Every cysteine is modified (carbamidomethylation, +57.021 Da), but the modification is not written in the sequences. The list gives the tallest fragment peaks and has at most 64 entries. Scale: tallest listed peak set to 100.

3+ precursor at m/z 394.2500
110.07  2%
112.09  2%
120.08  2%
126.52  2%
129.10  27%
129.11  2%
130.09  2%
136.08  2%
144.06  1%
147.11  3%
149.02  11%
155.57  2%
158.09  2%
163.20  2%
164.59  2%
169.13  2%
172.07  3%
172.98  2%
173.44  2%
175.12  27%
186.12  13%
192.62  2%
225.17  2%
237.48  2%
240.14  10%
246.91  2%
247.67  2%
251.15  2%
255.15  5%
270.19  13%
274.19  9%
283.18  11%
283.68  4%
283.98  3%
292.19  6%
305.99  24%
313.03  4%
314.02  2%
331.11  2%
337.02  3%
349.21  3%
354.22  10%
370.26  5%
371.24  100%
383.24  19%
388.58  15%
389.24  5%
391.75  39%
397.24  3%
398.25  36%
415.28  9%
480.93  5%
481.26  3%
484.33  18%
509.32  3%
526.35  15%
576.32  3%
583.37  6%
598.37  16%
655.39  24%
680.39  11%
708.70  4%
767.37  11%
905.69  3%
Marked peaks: y(1) +R 175.12, y(2) +V 274.19, y(3) +P 371.24, y(3)^2+ 186.12, y(4) +L 484.33, y(5) +N 598.37, y(6) +G 655.39, b(2) +RL 270.19, b(3) +Q 398.25, b(4) +K 526.35, b(5) +G 583.37, b(5)^2+ 292.19, b(6)^2+ +N 349.21, y(1)-17 158.09, y(3)-17 354.22, b(4)-17 509.32, b(5)-18^2+ 283.18, b(5)-17^2+ 283.68, b(6)-17 680.39, b(7)-17^2+ 397.24, a(3) 370.26, p-17^3+ 388.58, internal-GN 172.07, immonium R-17 112.09
Hits:
1. RLQKGNLPVR | 99%
Modified residues: none
Theoretical neutral mass: 1179.7200 Da
Precursor error: +6.9 ppm
Source protein: Dual specificity protein phosphatase 6 (DUSP6, Q16828)
Protein's organism: Homo sapiens
Observed mass: 1179.728 Da
Residues whose order the peaks leave open: R1-L2

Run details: organism=Homo sapiens. Enzymatic digestion was performed using trypsin. MS/MS fragmentation: HCD.